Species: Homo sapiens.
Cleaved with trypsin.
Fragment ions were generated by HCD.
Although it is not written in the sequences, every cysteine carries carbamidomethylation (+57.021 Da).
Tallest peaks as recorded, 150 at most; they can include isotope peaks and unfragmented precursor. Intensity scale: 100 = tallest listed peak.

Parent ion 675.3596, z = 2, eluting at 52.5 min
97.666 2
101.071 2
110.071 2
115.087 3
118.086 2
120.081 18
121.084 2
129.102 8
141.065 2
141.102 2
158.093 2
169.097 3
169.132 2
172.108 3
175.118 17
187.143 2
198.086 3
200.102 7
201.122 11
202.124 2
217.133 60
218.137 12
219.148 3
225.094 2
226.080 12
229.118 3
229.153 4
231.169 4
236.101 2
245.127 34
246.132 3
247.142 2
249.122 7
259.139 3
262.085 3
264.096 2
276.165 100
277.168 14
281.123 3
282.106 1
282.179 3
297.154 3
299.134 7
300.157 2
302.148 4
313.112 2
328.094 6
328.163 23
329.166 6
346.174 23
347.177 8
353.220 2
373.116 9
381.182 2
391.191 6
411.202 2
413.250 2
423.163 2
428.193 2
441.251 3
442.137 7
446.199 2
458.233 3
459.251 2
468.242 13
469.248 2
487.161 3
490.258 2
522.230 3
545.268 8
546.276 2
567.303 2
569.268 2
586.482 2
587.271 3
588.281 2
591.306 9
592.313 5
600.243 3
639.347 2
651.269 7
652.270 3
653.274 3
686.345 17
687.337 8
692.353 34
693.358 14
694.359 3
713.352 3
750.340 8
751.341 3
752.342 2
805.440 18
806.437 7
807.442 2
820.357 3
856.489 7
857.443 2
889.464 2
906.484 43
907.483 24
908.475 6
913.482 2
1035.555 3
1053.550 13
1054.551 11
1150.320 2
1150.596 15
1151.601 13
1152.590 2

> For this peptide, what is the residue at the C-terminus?
Arginine (R).

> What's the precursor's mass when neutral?
1348.705 Da, calculated as (m/z − 1.00728) × 2.

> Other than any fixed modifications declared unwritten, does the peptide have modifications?
Yes. The peptide carries the following: carbamylation on the N-terminus.

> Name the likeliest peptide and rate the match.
{"[Carbamyl]-GVPFTLTTVDTR": "99%"}

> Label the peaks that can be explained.
m/z 120.081: imm(F)
m/z 121.084: imm(F) isotope
m/z 158.093: y1-NH3
m/z 172.108: a2
m/z 175.118: y1
m/z 200.102: b2
m/z 201.122: int. TV
m/z 202.124: int. TV isotope
m/z 217.133: int. PF-CO
m/z 218.137: int. PF-CO isotope
m/z 245.127: int. PF
m/z 246.132: int. PF isotope
m/z 249.122: int. FT
m/z 259.139: y2-NH3
m/z 276.165: y2
m/z 277.168: y2 isotope
m/z 297.154: b3
m/z 328.163: int. PFT-H2O
m/z 329.166: int. PFT-H2O isotope
m/z 346.174: int. PFT
m/z 347.177: int. PFT isotope
m/z 391.191: y3
m/z 490.258: y4
m/z 545.268: b5
m/z 546.276: b5 isotope
m/z 591.306: y5
m/z 592.313: y5 isotope
m/z 692.353: y6
m/z 693.358: y6 isotope
m/z 694.359: y6 2nd isotope
m/z 805.440: y7
m/z 806.437: y7 isotope
m/z 807.442: y7 2nd isotope
m/z 889.464: y8-NH3
m/z 906.484: y8
m/z 907.483: y8 isotope
m/z 1053.550: y9
m/z 1054.551: y9 isotope
m/z 1150.596: y10
m/z 1151.601: y10 isotope

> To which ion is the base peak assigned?
The peak at m/z 276.165 is the ion y2, which here means the last 2 residues (TR), charge 1+.

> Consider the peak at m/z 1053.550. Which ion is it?
m/z 1053.550, ion y9, the last 9 residues (FTLTTVDTR), charge 1+.

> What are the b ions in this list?
b2, b3 and b5.